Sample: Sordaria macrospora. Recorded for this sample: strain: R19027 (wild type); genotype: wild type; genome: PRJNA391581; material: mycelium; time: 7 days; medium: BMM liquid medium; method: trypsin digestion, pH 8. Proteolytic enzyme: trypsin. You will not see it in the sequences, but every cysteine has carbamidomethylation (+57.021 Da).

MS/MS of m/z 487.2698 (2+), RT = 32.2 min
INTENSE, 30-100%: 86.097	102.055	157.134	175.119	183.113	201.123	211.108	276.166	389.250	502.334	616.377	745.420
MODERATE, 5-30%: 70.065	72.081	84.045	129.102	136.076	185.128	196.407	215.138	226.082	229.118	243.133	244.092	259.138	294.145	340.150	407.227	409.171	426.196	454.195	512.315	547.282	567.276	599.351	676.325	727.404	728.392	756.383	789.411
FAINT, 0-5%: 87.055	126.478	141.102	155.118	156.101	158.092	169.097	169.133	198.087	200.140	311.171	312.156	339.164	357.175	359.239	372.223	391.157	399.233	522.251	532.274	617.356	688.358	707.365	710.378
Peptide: EVENLLTR (confident)
PTMs: none; Molecular formula: C41H72N12O15; Calculated mass: 972.5240 Da; Mass error: +1.1 ppm; Intensity explained: 69%; Bond coverage: 6 of 7; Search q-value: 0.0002; Source protein: ADP-ribosylation factor GTPase-activating protein (SMACR_00610, A0A8S8ZLM3); Residues: 134-141; Organism: Sordaria macrospora; Order taken from the database: E1-V2
Peak annotations: 72.081: imm(V), 84.045: imm(E-H2O), 86.097: imm(L/I), 87.055: imm(N), 102.055: a1+, 158.092: y1-NH3+, 175.119: y1+, 201.123: a2+, 211.108: b2-H2O+, 215.138: internal LT, 226.082: internal EN-H2O, 229.118: b2+, 244.092: internal EN, 259.138: y2-NH3+, 276.166: y2+, 339.164: internal ENL-H2O, 340.150: b3-H2O+, 357.175: internal ENL, 372.223: y3-NH3+, 389.250: y3+, 454.195: b4-H2O+, 502.334: y4+, 567.276: b5-H2O+, 599.351: y5-NH3+, 616.377: y5+, 727.404: y6-H2O+, 728.392: y6-NH3+, 745.420: y6+